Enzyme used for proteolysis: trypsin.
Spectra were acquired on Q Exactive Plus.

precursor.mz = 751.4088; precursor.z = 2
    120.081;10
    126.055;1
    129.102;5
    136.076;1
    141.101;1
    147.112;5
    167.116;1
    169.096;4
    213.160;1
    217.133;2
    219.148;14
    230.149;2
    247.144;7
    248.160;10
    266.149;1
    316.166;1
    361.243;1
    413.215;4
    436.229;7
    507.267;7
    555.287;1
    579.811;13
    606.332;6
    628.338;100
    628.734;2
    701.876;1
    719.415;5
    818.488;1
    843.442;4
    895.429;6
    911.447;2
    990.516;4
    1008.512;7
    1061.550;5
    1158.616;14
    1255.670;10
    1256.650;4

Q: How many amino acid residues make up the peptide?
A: The peptide has 13 residues.

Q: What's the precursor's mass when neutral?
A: The expression (m/z − 1.00728) × 2 evaluates to 1500.803 Da.

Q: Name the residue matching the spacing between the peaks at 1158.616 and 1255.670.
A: The match is proline (P): gap 97.054, residue mass 97.053.

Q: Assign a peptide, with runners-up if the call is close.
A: VFPPAFYFTAITK [0.99]

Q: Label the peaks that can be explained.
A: 120.081: imm(F); 129.102: y1-H2O; 136.076: imm(Y); 141.101: int PA-CO; 147.112: y1; 169.096: int PA; 219.148: a2; 230.149: y2-H2O; 247.144: b2; 248.160: y2; 266.149: int PPA; 316.166: int PAF; 361.243: y3; 413.215: int FPPA; 579.811: y10++; 628.338: y11++; 701.876: y12++; 990.516: y8; 1158.616: y10; 1255.670: y11
Likely interfering peptide: DGC(cam)LNFIEENDEVLVAGFGR [z=3] - 436.229: y4; 507.267: y5; 606.332: y6; 719.415: y7; 818.488: y8